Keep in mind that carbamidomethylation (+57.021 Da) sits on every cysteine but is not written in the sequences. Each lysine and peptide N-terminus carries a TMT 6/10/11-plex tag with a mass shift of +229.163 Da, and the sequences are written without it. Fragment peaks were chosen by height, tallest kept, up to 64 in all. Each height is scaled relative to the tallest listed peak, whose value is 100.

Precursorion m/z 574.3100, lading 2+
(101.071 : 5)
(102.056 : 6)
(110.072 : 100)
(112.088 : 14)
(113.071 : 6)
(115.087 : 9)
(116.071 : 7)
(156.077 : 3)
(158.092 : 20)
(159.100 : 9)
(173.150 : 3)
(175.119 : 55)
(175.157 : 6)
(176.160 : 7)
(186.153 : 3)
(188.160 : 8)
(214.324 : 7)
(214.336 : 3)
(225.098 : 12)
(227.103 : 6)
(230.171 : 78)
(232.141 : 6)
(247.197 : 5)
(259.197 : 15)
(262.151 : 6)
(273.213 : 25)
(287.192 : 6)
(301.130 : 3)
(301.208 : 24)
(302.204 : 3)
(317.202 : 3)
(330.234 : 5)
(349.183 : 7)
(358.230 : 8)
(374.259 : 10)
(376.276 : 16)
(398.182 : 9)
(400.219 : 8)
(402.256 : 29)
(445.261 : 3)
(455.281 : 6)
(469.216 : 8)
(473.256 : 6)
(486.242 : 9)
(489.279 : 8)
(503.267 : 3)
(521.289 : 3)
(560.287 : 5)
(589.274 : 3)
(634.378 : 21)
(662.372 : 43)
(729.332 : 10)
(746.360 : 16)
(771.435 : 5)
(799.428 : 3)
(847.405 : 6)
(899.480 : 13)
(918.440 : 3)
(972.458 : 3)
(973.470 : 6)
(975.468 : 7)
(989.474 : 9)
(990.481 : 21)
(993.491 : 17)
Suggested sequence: ATPYHSSR (confidence 0.99)
Theoretical neutral mass: 1146.5985 Da; Precursor error: +6.1 ppm; Intensity explained: 66%; Bond coverage: 6 of 7; Protein's organism: Mus musculus; Neutral mass: 1146.605 Da
Annotated peaks: 175.119 -> y1, 262.151 -> y2, 349.183 -> y3, 486.242 -> y4, 746.360 -> y6, 847.405 -> y7, 301.208 -> b1, 402.256 -> b2, 662.372 -> b4, 799.428 -> b5, 400.219 -> b5++, 158.092 -> y1-NH3, 469.216 -> y4-NH3, 729.332 -> y6-NH3, 273.213 -> a1, 374.259 -> a2, 634.378 -> a4, 771.435 -> a5, 225.098 -> int(HS), 301.130 -> int(YH), 398.182 -> int(PYH), 110.072 -> immonium H, 112.088 -> immonium R-NH3, 230.171 -> tag ion

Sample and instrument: Sample source (organism): Mus musculus. The sample: material: skeletal muscle. Digestion: trypsin. What were the spectra measured on? Q Exactive HF.